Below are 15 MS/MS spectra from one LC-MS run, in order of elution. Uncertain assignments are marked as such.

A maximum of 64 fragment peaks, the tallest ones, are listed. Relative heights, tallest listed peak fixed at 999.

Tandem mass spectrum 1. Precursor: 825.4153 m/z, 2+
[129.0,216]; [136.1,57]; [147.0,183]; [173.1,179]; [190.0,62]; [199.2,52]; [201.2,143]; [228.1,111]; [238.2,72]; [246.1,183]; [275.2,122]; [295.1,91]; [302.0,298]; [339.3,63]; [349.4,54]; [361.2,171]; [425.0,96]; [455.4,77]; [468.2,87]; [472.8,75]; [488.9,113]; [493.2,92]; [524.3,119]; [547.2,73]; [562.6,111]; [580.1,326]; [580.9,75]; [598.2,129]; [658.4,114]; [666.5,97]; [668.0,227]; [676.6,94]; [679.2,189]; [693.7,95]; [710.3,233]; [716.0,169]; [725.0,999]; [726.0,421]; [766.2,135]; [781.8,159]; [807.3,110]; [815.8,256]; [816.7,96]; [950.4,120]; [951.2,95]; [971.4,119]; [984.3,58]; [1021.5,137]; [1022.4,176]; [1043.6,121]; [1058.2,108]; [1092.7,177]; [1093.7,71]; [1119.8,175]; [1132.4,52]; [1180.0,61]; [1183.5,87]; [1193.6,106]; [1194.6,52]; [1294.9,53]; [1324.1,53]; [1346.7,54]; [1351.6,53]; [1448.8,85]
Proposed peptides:
* SLPGTTAAECESNLKK isolated at M+1 (confidence 99%)
Elemental formula: C68H117N19O26S | Bonds covered: 9 of 15 | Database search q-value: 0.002 | Order not fixed by the main ion series: G4-T5, E9-L14
Peak assignments:
129.0: y1-H2O
147.0: y1
173.1: a2
201.2: b2
275.2: y2
547.2: y10 2+
676.6: y13 2+
716.0: y14-H2O 2+
725.0: y14 2+
781.8: y15 2+
815.8: p-H2O 2+
950.4: y8
1021.5: y9
1092.7: y10
1093.7: y10 iso1
1193.6: y11
1194.6: y11 iso1
1346.7: a14
1351.6: y13
1448.8: y14

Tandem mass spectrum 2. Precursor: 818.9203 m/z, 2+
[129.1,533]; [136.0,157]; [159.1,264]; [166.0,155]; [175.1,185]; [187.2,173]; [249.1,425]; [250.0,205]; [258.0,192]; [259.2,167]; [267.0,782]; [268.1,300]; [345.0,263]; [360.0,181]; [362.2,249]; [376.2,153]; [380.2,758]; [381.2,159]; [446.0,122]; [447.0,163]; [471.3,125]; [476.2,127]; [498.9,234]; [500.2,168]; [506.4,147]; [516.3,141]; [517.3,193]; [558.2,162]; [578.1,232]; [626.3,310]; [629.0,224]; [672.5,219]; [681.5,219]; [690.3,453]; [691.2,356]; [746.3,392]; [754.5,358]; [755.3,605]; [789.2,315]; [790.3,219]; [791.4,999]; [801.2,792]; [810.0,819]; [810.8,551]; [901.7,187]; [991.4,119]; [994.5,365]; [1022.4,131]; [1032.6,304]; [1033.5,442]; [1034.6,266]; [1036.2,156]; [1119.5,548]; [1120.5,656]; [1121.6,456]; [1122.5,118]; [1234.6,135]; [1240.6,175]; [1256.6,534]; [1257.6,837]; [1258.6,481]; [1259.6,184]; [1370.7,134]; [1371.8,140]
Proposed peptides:
* EHIHSNEVIMTIGR isolated at M+1 (confidence 95%)
Elemental formula: C69H114N22O22S | Bonds covered: 6 of 13 | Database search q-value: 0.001 | Order not fixed by the main ion series: E1-H2, N6-V8, I9-G13
Peak assignments:
175.1: y1
267.0: b2
362.2: b3-H2O
380.2: b3
381.2: b3 iso1
500.2: b4-NH3
517.3: b4
629.0: y11 2+
690.3: y6
1032.6: y9
1119.5: y10
1256.6: y11

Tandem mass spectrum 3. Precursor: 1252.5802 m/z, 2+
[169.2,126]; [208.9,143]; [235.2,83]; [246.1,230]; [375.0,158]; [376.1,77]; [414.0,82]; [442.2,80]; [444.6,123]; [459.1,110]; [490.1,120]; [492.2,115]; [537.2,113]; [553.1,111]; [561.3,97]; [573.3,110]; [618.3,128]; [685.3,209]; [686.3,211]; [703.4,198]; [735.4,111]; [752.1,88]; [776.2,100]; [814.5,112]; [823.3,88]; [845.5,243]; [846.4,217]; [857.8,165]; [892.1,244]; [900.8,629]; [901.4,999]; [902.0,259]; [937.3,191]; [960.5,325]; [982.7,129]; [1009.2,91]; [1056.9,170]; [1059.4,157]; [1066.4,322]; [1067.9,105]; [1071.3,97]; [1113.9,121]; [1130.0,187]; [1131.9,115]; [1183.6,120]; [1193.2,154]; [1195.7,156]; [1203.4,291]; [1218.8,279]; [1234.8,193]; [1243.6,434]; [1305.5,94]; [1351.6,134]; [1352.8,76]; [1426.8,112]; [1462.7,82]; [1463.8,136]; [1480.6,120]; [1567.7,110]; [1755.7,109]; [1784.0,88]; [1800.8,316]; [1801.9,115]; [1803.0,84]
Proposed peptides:
* IMQNTDPHSQEYVDNLKDEAR isolated at M+1 (confidence 98%)
Elemental formula: C104H163N31O39S | Bonds covered: 12 of 20 | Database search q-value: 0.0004 | Order not fixed by the main ion series: M2-Q3, T5-D6, P7-H8, S9-Q10, E11-Y12, N15-L16, D18-E19, A20-R21
Peak assignments:
246.1: y2
490.1: y4
618.3: y5
685.3: b6-H2O
686.3: b6-NH3
703.4: b6
845.5: y7
901.4: y15 2+
937.3: b8
960.5: y8
1009.2: y17 2+
1059.4: y9
1066.4: y18 2+
1130.0: y19 2+ or b19 2+
1195.7: y20 2+
1351.6: y11
1462.7: y12-NH3
1755.7: b15-NH3
1800.8: y15
1801.9: y15 iso1

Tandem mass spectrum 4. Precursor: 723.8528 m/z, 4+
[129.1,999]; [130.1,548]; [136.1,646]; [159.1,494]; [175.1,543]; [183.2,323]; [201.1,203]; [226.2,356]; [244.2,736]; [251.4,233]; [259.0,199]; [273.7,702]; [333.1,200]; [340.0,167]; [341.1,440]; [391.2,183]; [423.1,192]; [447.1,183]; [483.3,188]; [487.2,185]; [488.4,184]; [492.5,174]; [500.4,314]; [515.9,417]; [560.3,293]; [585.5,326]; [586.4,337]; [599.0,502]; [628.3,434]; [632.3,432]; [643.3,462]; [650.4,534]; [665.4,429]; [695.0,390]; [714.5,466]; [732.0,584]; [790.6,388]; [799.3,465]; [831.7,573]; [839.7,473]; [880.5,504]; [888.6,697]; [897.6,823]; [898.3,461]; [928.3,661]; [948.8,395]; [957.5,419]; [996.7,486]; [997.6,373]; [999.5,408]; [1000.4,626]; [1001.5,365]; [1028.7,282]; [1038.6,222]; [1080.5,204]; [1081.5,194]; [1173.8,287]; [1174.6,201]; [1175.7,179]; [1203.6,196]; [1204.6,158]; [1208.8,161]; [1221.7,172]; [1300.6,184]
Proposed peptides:
* DAVEREVEAVDSEYQIGRPSDTNRR isolated at M+1 (confidence 99%)
Elemental formula: C118H191N39O46 | Bonds covered: 11 of 24 | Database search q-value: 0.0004 | Order not fixed by the main ion series: D1-V7, Y14-Q15, I16-R18, P19-D21, T22-R24
Peak assignments:
136.1: imm. Y
159.1: a2
175.1: y1
273.7: y4 2+
423.1: y7 2+
500.4: b9 2+
560.3: y14 3+
586.4: y10 2+
650.4: y11 2+ or b12 2+
732.0: y12 2+
799.3: b7
839.7: y14 2+
897.6: y15 2+
928.3: b8
999.5: b9
1080.5: b10-H2O
1173.8: b21 2+
1300.6: b12

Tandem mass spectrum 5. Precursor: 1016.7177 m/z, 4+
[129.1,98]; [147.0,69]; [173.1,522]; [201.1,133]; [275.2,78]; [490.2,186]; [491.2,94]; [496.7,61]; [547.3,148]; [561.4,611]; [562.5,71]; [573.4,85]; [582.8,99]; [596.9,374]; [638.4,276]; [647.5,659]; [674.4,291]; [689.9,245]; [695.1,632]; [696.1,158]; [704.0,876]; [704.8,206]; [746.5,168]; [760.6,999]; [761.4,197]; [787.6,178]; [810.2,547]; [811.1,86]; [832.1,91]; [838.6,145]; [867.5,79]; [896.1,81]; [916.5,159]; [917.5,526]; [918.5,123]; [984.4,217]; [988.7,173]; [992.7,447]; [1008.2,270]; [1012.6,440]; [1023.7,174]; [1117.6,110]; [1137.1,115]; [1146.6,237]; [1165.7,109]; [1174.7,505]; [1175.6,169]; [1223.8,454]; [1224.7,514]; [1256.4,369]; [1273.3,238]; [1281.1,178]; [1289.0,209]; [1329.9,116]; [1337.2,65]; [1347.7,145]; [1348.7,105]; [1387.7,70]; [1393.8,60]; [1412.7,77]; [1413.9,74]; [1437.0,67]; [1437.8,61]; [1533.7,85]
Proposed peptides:
* SLGEESRPQHATLLVGGDS[Phospho]EEEEGESDQTELLASQKK (confidence 90%)
Elemental formula: C164H268N47O71P | Mass error: -3.1 ppm | Bonds covered: 20 of 36 | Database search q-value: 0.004 | Order not fixed by the main ion series: S1-L2, G3-Q9, H10-A11, G16-S19, G24-E25, S26-D27, Q28-T29, S34-Q35
Peak assignments:
129.1: y1-H2O
147.0: y1
173.1: a2
201.1: b2
275.2: y2
490.2: y4
561.4: y5
562.5: y5 iso1
573.4: y10 2+
596.9: b11 2+
647.5: b12 2+
674.4: y6
704.0: b13 2+
760.6: b14 2+
787.6: y7
810.2: b15 2+
832.1: y15 2+
916.5: y8
984.4: b9
992.7: p-H3PO4 4+
1008.2: b19 2+
1012.6: p-H2O 4+
1023.7: b20-H3PO4 2+
1117.6: y20-H3PO4 2+
1137.1: b21 2+
1174.7: y22-H3PO4 2+ or b11-H2O
1223.8: y22 2+
1273.3: y23 2+
1289.0: y35 3+
1329.9: y24 2+
1337.2: y25-H3PO4 2+
1347.7: y12
1348.7: y12 iso1
1387.7: y26-H3PO4 2+
1393.8: b26-H2O 2+
1437.0: y26 2+
1533.7: y14

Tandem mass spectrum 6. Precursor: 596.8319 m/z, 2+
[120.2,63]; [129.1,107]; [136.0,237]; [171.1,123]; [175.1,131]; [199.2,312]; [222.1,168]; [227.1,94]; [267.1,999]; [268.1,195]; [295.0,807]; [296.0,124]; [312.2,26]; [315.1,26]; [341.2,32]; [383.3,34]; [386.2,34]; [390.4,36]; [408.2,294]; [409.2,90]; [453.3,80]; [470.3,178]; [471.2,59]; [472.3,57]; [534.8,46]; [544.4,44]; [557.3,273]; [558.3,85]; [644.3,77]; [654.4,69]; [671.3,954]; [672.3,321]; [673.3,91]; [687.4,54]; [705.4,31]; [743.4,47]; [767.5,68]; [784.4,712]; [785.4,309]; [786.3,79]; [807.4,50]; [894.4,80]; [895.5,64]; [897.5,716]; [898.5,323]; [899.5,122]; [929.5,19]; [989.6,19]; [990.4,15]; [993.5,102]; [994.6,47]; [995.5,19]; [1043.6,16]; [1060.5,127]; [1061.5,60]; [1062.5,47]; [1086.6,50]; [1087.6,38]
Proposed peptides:
* MYLINSPVVR isolated at M+1 (confidence 99%)
Elemental formula: C54H90N14O14S | Bonds covered: 7 of 9 | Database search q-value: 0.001 | Order not fixed by the main ion series: P7-V9
Peak assignments:
136.0: imm. Y
175.1: y1
267.1: a2
295.0: b2
408.2: b3
409.2: b3 iso1
453.3: y4-NH3
470.3: y4
471.2: y4 iso1
557.3: y5
558.3: y5 iso1
654.4: y6-NH3
671.3: y6
672.3: y6 iso1
705.4: b6-NH3
767.5: y7-NH3
784.4: y7
785.4: y7 iso1
897.5: y8
898.5: y8 iso1
1043.6: y9-NH3
1060.5: y9
1061.5: y9 iso1

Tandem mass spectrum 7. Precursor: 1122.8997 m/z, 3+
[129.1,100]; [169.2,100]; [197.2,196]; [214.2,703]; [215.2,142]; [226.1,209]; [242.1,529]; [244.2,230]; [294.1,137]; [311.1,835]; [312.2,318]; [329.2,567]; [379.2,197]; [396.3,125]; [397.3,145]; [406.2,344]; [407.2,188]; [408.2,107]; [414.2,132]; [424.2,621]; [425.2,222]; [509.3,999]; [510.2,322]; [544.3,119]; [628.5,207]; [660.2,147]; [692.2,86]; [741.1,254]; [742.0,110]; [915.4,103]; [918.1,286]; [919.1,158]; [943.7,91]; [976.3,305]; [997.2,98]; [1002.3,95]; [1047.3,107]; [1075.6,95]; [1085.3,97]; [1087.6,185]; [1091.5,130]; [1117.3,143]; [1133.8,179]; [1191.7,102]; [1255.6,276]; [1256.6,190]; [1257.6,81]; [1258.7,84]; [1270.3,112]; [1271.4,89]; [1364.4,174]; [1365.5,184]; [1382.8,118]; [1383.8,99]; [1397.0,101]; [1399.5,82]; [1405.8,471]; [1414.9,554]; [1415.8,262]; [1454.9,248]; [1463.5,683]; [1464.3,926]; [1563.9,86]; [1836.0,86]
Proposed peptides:
* QISIPTSTSADSSVSAPVSAPQPAPVKSS[Phospho]PPAPK (confidence 80%)
* QISIPTSTSADSSVSAPVSAPQPAPVKS[Phospho]SPPAPK (confidence 20%)
The doubt is over which residue is modified.
Peak assignments for the leading candidate:
129.1: y1-H2O
214.2: a2
226.1: y2-H2O
242.1: b2
244.2: y2
311.1: b3-H2O
329.2: b3
397.3: y8-H3PO4 2+
414.2: a4
424.2: b4-H2O
509.3: y5
510.2: y5 iso1
544.3: y10 2+
628.5: y12 2+
741.1: y14 2+
915.4: b9
918.1: y18 2+
943.7: y29 3+ or b20 2+
976.3: y30 3+
997.2: y20 2+
1087.6: y10
1133.8: y23 2+
1255.6: y12
1256.6: y12 iso1
1270.3: y26 2+
1364.4: y28 2+
1382.8: y14-H3PO4
1405.8: y29-H2O 2+
1414.9: y29 2+
1463.5: y30 2+

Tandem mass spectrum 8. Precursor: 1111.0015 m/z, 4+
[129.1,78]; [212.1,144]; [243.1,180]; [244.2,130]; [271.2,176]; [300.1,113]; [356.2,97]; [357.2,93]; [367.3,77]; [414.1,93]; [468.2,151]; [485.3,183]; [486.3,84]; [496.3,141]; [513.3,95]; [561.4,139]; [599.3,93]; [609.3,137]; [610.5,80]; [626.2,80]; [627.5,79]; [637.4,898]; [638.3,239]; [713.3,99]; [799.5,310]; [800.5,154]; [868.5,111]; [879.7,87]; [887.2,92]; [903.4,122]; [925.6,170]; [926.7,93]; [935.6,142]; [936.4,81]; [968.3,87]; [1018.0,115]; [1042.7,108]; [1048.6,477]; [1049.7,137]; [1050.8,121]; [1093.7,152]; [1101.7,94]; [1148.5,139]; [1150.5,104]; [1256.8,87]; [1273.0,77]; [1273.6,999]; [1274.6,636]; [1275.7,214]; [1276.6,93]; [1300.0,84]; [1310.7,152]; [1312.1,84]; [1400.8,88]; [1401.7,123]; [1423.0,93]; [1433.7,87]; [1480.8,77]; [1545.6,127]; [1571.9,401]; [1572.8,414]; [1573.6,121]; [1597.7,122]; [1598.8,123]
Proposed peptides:
* LENGVLGNALEGMPEDDEEEAEKEEDPNIPSADNLDEKER isolated at M+1 (confidence 85%)
* none of these (confidence 15%)
Elemental formula: C182H287N49O78S | Bonds covered: 12 of 39 | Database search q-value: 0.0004 | Order not fixed by the main ion series: L1-E2, N3-G4, G7-A9, L10-M13, P14-E24, E25-D26, P27-I29, P30-D33, N34-D36, E37-E39
Peak assignments:
243.1: b2
414.1: b4
485.3: a5
496.3: b5-NH3
513.3: b5
561.4: y4
609.3: b6-NH3
626.2: b6
637.4: y11 2+
799.5: y14 2+
868.5: b9
903.4: y7
1150.5: b12-NH3 or y20 2+
1273.6: y11
1274.6: y11 iso1
1300.0: b24 2+
1423.0: b39 3+
1571.9: y27 2+
1597.7: y14
1598.8: y14 iso1

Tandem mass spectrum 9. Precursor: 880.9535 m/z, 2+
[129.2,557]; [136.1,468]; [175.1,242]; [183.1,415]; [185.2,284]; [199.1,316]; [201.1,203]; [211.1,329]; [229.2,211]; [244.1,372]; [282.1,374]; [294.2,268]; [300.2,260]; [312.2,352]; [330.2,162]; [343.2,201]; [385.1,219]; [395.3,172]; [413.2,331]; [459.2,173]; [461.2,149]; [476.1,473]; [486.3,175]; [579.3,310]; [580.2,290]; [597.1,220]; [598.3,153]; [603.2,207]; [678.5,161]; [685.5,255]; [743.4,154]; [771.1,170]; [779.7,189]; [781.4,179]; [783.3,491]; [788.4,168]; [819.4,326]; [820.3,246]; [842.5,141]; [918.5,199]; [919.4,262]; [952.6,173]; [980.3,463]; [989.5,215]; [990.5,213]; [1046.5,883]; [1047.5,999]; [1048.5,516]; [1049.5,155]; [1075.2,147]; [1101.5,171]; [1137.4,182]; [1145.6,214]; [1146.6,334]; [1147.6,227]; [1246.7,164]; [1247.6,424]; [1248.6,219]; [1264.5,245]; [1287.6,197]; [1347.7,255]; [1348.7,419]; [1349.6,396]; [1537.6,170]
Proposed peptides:
* DSPITTVGAVTDEDVIK isolated at M+1 (confidence 99%)
Elemental formula: C75H126N18O30 | Bonds covered: 10 of 16 | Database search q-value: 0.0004 | Order not fixed by the main ion series: D1-S2, T11-D12, E13-K17
Peak assignments:
129.2: y1-H2O
175.1: a2
185.2: b2-H2O
282.1: b3-H2O
300.2: b3
385.1: a4
395.3: b4-H2O
413.2: b4
486.3: a5 or y9-H2O 2+
597.1: b6-H2O
603.2: y5
743.4: a8
779.7: y15 2+
819.4: y7
842.5: b9
918.5: y8
989.5: y9
1046.5: y10
1145.6: y11
1246.7: y12
1347.7: y13

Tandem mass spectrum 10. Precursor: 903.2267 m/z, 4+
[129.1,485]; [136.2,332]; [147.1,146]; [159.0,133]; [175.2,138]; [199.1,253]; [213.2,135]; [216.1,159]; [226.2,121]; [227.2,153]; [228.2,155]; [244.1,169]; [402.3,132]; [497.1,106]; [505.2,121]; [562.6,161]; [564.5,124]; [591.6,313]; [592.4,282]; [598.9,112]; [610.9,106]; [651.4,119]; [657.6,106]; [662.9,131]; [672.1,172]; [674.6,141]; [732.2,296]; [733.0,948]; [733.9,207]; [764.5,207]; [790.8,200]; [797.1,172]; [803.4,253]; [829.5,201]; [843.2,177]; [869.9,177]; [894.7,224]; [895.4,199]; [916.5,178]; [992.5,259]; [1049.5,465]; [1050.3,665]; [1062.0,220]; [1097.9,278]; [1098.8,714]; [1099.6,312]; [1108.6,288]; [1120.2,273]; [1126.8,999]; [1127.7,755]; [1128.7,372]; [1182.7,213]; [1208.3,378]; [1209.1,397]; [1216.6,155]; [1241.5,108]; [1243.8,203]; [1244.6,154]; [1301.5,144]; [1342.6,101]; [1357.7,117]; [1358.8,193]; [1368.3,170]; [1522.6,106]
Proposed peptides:
* LLSKPQNLNDAYGPPSNFLEIDVRNPQTVGVGR isolated at M+1 (confidence 85%)
* none of these (confidence 15%)
Elemental formula: C159H254N46O50 | Bonds covered: 11 of 32 | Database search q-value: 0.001 | Order not fixed by the main ion series: S3-L8, P15-D22, V23-T28, V29-G32
Peak assignments:
136.2: imm. Y
175.2: y1
199.1: a2
227.2: b2
244.1: y5 2+
562.6: b10 2+
764.5: b7-NH3
829.5: y23 3+
894.7: b8
1049.5: y19 2+
1097.9: y20 2+
1126.8: y21 2+
1182.7: y11
1208.3: y22 2+
1243.8: y23 2+
1301.5: y24 2+
1357.7: b12

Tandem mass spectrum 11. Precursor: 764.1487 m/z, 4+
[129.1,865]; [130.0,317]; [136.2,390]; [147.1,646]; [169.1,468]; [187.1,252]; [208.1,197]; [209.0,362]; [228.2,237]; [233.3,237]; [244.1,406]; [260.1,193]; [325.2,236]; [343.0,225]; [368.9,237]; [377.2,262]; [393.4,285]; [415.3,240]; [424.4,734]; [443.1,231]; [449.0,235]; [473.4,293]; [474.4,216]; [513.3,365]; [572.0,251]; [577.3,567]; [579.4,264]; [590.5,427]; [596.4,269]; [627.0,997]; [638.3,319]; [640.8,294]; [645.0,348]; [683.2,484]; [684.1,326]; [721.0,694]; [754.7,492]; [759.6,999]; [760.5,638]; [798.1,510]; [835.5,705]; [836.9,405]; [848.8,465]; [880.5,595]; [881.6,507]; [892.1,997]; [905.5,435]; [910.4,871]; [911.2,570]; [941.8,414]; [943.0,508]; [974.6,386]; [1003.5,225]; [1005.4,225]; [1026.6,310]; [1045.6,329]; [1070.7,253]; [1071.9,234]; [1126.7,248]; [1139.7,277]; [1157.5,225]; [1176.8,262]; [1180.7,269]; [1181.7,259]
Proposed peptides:
* QPVPVQHQEQVLNDFLDGKEIYNTIK isolated at M+1 (confidence 95%)
Elemental formula: C137H214N36O43 | Bonds covered: 11 of 25 | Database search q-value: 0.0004 | Order not fixed by the main ion series: Q1-V3, P4-E9, N13-D14, F15-L16, D17-K19, E20-I21, Y22-T24
Peak assignments:
129.1: y1-H2O
136.2: imm. Y
147.1: y1
208.1: b2-H2O
260.1: y2
325.2: b3
638.3: y5
721.0: y12 2+
759.6: p-H2O 4+
835.5: y14 2+
880.5: y7
892.1: y15 2+
910.4: y23 3+
941.8: y16 2+
1005.4: y17 2+
1180.7: y10

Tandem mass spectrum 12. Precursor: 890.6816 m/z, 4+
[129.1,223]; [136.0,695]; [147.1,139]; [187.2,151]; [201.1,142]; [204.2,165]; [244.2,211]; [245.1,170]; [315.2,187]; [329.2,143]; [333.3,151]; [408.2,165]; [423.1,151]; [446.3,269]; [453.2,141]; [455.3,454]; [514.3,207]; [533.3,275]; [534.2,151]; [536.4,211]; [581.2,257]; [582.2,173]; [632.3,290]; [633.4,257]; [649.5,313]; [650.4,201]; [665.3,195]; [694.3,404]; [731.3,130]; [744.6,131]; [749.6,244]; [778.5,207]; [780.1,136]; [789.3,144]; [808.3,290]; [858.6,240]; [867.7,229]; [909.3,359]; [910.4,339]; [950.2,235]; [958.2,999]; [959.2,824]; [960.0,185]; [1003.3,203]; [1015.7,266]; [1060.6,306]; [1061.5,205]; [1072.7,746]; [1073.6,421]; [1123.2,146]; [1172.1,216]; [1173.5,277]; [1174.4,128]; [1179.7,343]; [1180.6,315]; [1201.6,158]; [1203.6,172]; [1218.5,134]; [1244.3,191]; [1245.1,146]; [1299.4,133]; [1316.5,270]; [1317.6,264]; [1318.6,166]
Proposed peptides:
* HEWQINTYEDVNDPCNLADKLGGNTVVSLEGK isolated at M+1 (confidence 85%)
* none of these (confidence 15%)
Elemental formula: C153H236N42O54S | Bonds covered: 20 of 31 | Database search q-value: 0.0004 | Order not fixed by the main ion series: H1-W3, V11-N12, P14-L17, A18-L21, G23-T25
Peak assignments:
129.1: y1-H2O
136.0: imm. Y
147.1: y1
187.2: y2-NH3
204.2: y2
315.2: y3-H2O
333.3: y3
446.3: y4
453.2: b3
455.3: b7 2+
533.3: y5
581.2: b4
632.3: y6
694.3: b5
731.3: y7
744.6: y15 2+
808.3: b6
909.3: b7 or y18 2+
958.2: y19 2+
1003.3: y10
1015.7: y20 2+
1060.6: y11
1061.5: y11 iso1
1072.7: y21 2+ or b8
1173.5: y12 or a9
1179.7: y23 2+
1201.6: b9
1244.3: y24 2+
1316.5: b10
1317.6: b10 iso1

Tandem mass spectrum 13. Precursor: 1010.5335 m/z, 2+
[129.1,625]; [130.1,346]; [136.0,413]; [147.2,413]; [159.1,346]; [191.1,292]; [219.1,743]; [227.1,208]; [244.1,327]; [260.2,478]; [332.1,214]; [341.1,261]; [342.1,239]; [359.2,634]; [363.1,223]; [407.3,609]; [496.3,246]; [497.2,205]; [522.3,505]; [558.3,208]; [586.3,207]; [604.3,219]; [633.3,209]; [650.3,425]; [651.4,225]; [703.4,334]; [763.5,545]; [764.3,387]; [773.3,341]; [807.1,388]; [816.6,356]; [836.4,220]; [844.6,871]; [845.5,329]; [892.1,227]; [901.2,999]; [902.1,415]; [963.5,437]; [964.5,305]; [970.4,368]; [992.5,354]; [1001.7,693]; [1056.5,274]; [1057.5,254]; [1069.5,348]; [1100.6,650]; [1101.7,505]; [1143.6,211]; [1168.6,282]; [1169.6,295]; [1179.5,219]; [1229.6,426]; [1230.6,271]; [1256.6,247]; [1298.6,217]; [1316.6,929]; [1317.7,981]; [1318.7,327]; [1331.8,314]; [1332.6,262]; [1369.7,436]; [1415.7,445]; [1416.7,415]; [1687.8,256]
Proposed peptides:
* FAIGSQVSEHSIIQDFLK isolated at M+1 (confidence 99%)
Elemental formula: C92H143N23O28 | Bonds covered: 14 of 17 | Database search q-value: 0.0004 | Order not fixed by the main ion series: F1-A2, G4-Q6
Peak assignments:
129.1: y1-H2O
147.2: y1
191.1: a2
219.1: b2
260.2: y2
332.1: b3
407.3: y3
522.3: y4
586.3: b6-H2O
604.3: b6
633.3: y5-NH3
650.3: y5
651.4: y5 iso1
703.4: b7
763.5: y6
773.3: b8-NH3
807.1: b15 2+ or y14-H2O 2+
844.6: y15 2+
892.1: y16-H2O 2+
901.2: y16 2+
963.5: y8
964.5: y8 iso1
1056.5: b10
1100.6: y9
1101.7: y9 iso1
1143.6: b11
1229.6: y10
1230.6: y10 iso1
1256.6: b12
1298.6: y11-H2O
1316.6: y11
1369.7: b13
1415.7: y12
1416.7: y12 iso1
1687.8: y15

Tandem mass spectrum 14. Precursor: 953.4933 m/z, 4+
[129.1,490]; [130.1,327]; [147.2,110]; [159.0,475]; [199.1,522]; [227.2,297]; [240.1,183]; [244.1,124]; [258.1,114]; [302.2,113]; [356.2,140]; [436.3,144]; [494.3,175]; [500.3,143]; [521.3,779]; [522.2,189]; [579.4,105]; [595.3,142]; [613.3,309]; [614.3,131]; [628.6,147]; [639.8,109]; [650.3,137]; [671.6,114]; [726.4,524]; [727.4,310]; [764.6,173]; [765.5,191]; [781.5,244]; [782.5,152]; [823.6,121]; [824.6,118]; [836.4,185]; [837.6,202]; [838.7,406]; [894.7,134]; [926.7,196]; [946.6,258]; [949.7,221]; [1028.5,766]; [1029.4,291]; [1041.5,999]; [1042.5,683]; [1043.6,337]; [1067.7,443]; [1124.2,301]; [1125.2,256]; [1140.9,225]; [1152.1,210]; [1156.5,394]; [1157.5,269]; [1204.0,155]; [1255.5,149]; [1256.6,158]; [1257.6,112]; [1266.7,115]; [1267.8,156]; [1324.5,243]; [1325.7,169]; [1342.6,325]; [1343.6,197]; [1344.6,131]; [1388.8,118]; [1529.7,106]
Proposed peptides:
* LIEKELPPLKDGEVLLESEFWSVDPYMRPYSK isolated at M+3 (confidence 99%)
Elemental formula: C177H271N39O52S | Bonds covered: 18 of 31 | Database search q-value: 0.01 | Order not fixed by the main ion series: K4-E5, P8-D11, G12-V14, S18-F20, P25-M27, P29-S31
Peak assignments:
129.1: y1-H2O
147.2: y1
159.0: imm. W
199.1: a2
227.2: b2
356.2: b3
494.3: y4
521.3: y8 2+
595.3: b5-H2O
613.3: b5
614.3: b5 iso1
628.6: y10 2+
639.8: b17 3+
650.3: y5
726.4: b6
727.4: b6 iso1
781.5: b14 2+ or y6
823.6: b7
894.7: b16 2+
946.6: y15 2+
1028.5: y26 3+
1041.5: y8
1042.5: y8 iso1
1067.7: y17 2+
1124.2: y18 2+
1140.9: b20 2+
1156.5: y9
1157.5: y9 iso1
1255.5: y10
1266.7: y21 2+
1324.5: y22 2+ or y11-H2O
1342.6: y11
1343.6: y11 iso1

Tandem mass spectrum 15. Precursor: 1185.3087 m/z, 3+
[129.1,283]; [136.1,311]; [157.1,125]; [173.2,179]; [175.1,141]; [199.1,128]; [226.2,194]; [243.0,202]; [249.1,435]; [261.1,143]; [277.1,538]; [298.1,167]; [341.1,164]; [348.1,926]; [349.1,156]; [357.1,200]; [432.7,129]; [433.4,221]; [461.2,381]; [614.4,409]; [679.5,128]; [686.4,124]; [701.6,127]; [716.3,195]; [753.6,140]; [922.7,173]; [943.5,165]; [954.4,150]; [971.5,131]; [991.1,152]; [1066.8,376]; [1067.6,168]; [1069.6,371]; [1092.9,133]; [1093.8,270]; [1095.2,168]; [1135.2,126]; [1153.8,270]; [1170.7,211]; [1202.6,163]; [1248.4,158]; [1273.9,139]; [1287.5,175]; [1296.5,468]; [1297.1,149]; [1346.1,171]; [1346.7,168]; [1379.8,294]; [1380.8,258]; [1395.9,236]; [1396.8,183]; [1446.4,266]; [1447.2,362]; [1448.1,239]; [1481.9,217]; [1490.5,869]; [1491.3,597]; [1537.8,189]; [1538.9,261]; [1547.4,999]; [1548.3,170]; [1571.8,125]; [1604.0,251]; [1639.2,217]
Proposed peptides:
* YIAIISTTVETN[Deamidated]DPEREIKPALELLEPIEQK (confidence 50%)
* YIAIISTTVETNDPEREIKPALELLEPIEQK isolated at M+1 (confidence 40%)
The extra dalton could be deamidation or an isotope peak.
Peak assignments for the leading candidate:
136.1: imm. Y
249.1: a2
277.1: b2
348.1: b3
461.2: b4
614.4: y5
1066.8: y18 2+
1069.6: y28 3+
1296.5: y22 2+
1346.1: y23 2+
1379.8: y12
1380.8: y12 iso1
1447.2: y25 2+
1481.9: y26-H2O 2+
1490.5: y26 2+
1547.4: y27 2+
1604.0: y28 2+
1639.2: y29 2+

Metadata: Taxon: Xenopus laevis. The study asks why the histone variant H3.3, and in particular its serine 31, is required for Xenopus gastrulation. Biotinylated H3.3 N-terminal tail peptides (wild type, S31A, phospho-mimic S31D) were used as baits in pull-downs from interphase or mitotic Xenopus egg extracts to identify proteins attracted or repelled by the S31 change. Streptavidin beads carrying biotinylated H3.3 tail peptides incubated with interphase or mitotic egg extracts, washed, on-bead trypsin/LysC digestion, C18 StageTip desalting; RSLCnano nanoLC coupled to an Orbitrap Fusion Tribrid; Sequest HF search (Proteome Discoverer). Recorded for this sample: material: egg extract; extract: biotinylated H3.3 N-terminal tail peptide pull-down, streptavidin beads. Proteolysis: trypsin. The method of fragmentation was HCD. MS2 resolution: low (0.5 m/z tolerance).